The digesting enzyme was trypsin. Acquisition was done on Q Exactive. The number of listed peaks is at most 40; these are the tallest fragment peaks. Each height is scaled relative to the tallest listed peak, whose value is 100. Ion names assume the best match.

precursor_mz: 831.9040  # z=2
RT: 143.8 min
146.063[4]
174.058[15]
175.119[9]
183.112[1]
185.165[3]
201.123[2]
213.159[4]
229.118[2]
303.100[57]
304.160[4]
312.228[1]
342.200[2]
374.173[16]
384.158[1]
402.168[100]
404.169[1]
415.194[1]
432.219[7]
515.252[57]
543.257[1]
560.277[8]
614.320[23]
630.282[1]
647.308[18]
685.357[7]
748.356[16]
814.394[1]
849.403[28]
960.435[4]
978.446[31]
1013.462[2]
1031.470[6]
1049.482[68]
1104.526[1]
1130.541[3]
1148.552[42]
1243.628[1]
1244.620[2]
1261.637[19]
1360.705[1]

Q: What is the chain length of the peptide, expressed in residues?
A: A total of 14 residues.

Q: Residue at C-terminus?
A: Arginine, written R.

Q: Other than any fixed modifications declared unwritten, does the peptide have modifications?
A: Yes. Present: acetylation on the N-terminus.

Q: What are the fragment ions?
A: 146.063 a1 | 174.058 b1 | 175.119 y1 | 185.165 internal VL-CO | 201.123 internal EV-CO | 213.159 internal VL | 229.118 internal EV | 303.100 b2 | 304.160 y2 | 312.228 internal VLV | 342.200 internal EVL | 374.173 a3 | 384.158 b3-H2O | 402.168 b3 | 415.194 y3-NH3 | 432.219 y3 | 515.252 b4 | 560.277 y4 | 614.320 b5 | 630.282 y5-NH3 | 647.308 y5 | 685.357 b6 | 748.356 y6 | 814.394 b7 | 849.403 y7 | 960.435 y8-H2O | 978.446 y8 | 1031.470 y9-H2O | 1049.482 y9 | 1130.541 y10-H2O | 1148.552 y10 | 1243.628 y11-H2O | 1261.637 y11 | 1360.705 y12

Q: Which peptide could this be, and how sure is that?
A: {"(+42.01)-MEVLVAETTSQQER": "99%"}